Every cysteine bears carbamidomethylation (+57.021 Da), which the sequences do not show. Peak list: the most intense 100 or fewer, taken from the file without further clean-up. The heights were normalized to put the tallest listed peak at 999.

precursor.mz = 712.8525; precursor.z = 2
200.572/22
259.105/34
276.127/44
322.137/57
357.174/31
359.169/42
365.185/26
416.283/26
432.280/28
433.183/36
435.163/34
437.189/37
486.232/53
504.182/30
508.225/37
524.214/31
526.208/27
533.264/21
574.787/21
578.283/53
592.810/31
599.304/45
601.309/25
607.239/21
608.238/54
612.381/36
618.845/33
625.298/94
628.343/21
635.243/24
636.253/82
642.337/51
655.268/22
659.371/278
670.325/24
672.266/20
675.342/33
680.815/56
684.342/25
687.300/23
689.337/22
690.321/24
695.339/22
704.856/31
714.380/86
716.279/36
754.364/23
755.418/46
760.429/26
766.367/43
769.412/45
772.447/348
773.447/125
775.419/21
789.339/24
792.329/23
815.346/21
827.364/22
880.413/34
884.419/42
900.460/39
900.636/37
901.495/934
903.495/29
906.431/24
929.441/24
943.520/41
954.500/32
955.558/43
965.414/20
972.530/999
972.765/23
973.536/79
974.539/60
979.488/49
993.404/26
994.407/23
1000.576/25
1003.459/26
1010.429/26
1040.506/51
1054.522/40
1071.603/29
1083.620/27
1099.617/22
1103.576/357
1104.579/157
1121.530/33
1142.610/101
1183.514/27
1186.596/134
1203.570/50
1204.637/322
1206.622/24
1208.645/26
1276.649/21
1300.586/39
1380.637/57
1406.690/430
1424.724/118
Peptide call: GYTMAEINELVGK
Match confidence: firm, 99%
Formula: C62H101N15O21S; Share of listed intensity explained: 53%; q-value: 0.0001; Protein: NAD-dependent epimerase/dehydratase domain-containing protein (PDIGIT_LOCUS12182, A0A9W4URJ1); Organism: Periconia digitata; Precursor neutral mass: 1423.690 Da; Order not fixed by the main ion series: Y2-T3, N8-E9, L10-K13
Peaks accounted for: b3 = 322.14; internal-EIN = 357.17; y4 = 416.28; b4-H2O = 435.16; b5 = 524.21; b6-H2O = 635.24; y6-NH3 = 642.34; y6 = 659.37; y12-H2O²⁺ = 675.34; y12²⁺ = 684.34; y7-NH3 = 755.42; y7 = 772.45; y7+i = 773.45; y8 = 901.50; y9 = 972.53; y9+i = 973.54; y9+2i = 974.54; y10 = 1103.58; y10+i = 1104.58; y11-H2O = 1186.60; b11-H2O = 1203.57

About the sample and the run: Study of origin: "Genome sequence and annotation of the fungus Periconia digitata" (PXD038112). The analysed material came from Periconia digitata. The sample: strain: Y3 (CNCM I-4278); material: mycelium. Protease used: trypsin. Recorded on timsTOF Pro.